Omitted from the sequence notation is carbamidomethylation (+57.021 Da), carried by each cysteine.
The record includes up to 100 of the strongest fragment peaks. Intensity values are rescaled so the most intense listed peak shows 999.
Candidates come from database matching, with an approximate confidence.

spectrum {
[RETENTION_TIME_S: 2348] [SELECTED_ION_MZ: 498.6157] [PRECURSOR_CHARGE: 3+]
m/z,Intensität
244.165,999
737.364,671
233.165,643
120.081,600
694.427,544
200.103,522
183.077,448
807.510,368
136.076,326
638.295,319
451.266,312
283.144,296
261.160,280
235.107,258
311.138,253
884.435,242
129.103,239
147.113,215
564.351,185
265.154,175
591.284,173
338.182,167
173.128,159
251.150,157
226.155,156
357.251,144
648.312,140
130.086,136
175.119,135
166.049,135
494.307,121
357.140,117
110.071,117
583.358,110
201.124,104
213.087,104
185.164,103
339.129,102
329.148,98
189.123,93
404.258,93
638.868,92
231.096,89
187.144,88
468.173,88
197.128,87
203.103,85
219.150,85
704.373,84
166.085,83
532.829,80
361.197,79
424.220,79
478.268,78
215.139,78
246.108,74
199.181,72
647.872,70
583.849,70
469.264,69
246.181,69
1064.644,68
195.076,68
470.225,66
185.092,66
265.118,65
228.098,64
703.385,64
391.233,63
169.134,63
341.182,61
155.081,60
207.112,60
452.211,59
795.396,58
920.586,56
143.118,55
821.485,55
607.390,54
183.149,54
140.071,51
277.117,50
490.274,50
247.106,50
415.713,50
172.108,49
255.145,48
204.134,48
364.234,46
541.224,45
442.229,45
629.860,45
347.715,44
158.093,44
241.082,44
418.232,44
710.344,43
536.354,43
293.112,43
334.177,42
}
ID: AQETGSIISLHLPK
Est. probability: 0.99
Alternatives: n/a
Modifications: none; Molecular formula: C66H112N18O21; Calculated monoisotopic mass: 1492.8249 Da; Backbone bonds with an ion: 11 of 13; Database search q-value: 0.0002; From protein: Serine/threonine-protein phosphatase PGAM5, mitochondrial (PSYICH_LOCUS9132, A0A9P0CTH6); Residues the ladder does not order: A1-Q2, G5-S6
Peak identities:
- 147.113: y1 +K
- 244.165: y2 +P
- 357.251: y3 +L
- 494.307: y4 +H
- 607.390: y5 +L
- 694.427: y6 +S
- 347.715: y6++
- 807.510: y7 +I
- 404.258: y7++
- 920.586: y8 +I
- 1064.644: y10 +GS
- 532.829: y10++
- 583.358: y11++ +T
- 647.872: y12++ +E
- 200.103: b2 +AQ
- 329.148: b3 +E
- 129.103: y1-H2O
- 130.086: y1-NH3
- 226.155: y2-H2O
- 638.868: y12-H2O++
- 703.385: y13-NH3++
- 183.077: b2-NH3
- 311.138: b3-H2O
- 172.108: a2
- 228.098: internal-TGS-H2O
- 246.108: internal-TGS
- 338.182: internal-SLH
- 364.234: internal-LHL
- 451.266: internal-ISLH
- 110.071: imm. H
Likely co-fragmented peptide: LFVCSFPK, 2+, precursor 499.26. Ions: b2 261.160, y3 391.233, y4 478.268, y5 638.295, y6 737.364, y7 884.435

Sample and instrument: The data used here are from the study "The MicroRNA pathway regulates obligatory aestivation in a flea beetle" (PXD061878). The specimen is from Psylliodes chrysocephalus. The sample: material: whole body, adult females (pool of 4). Enzyme: trypsin. Fragment spectra were generated by HCD and measured on Q Exactive.